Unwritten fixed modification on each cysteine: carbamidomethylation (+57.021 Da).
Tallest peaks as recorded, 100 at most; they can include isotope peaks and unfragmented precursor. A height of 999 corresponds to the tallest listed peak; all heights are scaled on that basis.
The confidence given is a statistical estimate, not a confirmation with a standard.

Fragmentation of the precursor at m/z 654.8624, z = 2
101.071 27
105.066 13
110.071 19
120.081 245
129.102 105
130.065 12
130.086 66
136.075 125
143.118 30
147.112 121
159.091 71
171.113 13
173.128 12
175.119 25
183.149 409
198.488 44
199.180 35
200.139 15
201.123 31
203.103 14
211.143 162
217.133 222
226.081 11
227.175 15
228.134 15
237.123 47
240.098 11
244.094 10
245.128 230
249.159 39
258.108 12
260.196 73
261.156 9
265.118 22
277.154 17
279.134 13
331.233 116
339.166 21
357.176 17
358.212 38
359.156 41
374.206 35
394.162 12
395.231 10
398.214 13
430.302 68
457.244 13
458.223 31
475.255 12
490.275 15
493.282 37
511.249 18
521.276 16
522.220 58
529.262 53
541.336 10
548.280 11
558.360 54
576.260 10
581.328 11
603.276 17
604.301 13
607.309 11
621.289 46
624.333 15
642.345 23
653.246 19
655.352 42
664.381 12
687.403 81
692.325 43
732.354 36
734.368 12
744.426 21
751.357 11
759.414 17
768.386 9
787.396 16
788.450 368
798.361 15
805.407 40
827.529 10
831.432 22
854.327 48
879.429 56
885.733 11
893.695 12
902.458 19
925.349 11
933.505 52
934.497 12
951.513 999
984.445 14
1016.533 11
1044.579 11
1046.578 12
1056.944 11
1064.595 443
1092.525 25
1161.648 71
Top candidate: FPIYTEQVALK (99%)
Theoretical neutral mass: 1307.7125 Da; Matched intensity: 82%; Observed mass: 1307.710 Da
Ion assignments: y1 = 147.112, y2 = 260.196, y3 = 331.233, y4 = 430.302, y5 = 558.360, y6 = 687.403, y7 = 788.450, y8 = 951.513, y9 = 1064.595, y10 = 1161.648, y10++ = 581.328, b2 = 245.128, b3 = 358.212, b4 = 521.276, b6 = 751.357, b7 = 879.429, y1-H2O = 129.102, y1-NH3 = 130.086, y5-NH3 = 541.336, y8-H2O = 933.505, y9-H2O = 1046.578, a2 = 217.133, a4 = 493.282, internal VA-CO = 143.118, internal VA = 171.113, internal PI-CO = 183.149, internal QV-CO = 200.139, internal PI = 211.143, internal QV = 228.134, internal YT-CO = 237.123, internal EQ-H2O = 240.098, internal IY-CO = 249.159, internal EQ = 258.108, internal YT = 265.118, internal IY = 277.154, internal EQV-H2O = 339.166, internal EQV = 357.176, internal TEQ = 359.156, internal PIY = 374.206, internal YTE = 394.162, internal TEQV = 458.223, internal PIYT = 475.255, internal YTEQ = 522.220, internal PIYTEQ = 732.354, Imm-Q = 101.071, Imm-F = 120.081, Imm-Y = 136.075

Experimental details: Organism: Schistosoma mansoni. Sample details: material: esophageal fragment of adult worm; time: adult, 45 days after mouse infection. Proteins were digested with trypsin. Data were collected on Q Exactive HF.